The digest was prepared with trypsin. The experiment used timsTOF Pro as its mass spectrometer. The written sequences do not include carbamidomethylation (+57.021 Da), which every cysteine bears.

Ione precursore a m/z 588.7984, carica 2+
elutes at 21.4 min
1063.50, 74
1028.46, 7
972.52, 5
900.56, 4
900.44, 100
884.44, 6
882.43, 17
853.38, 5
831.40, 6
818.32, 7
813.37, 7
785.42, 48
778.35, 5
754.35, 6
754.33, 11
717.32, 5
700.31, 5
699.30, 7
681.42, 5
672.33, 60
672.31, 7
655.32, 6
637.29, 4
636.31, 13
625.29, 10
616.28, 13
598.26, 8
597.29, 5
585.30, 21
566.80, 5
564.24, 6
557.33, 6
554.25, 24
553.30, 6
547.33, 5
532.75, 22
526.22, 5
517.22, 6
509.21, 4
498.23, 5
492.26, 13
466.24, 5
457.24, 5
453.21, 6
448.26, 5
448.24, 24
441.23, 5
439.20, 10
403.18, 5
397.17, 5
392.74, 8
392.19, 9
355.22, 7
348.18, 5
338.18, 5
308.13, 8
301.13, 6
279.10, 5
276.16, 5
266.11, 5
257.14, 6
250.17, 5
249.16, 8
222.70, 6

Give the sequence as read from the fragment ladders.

The precursor ion at m/z 588.7984 carries charge 2+, so its neutral mass is 1175.582 Da.

y series (read from the C-terminus; start 19.018, water plus a proton):
y ion 448.24: +429.22 = a gap that this step does not resolve
y ion 585.30: +137.06 = H
y ion 672.33: +87.03 = S
y ion 785.42: +113.09 = L/I
y ion 900.44: +115.02 = D
y ion 1063.50: +163.06 = Y
The whole peptide (MH+) lies 113.09 above the last y ion, matching L/I

These singly charged ions give only part of the sequence: LYDLSH[gap 429.22]. I and L are not distinguished.

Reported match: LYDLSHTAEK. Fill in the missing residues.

429.22 = TAEK (calculated 429.222)
Calculated mass 1175.582 Da; observed 1175.582 Da.

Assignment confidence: 99%
Fragment assignments: 249.16 a2, 338.18 int LSH, 448.24 y4, 453.21 int DLSH, 585.30 y5, 672.33 y6, 785.42 y7, 882.43 y8-H2O, 900.44 y8, 1063.50 y9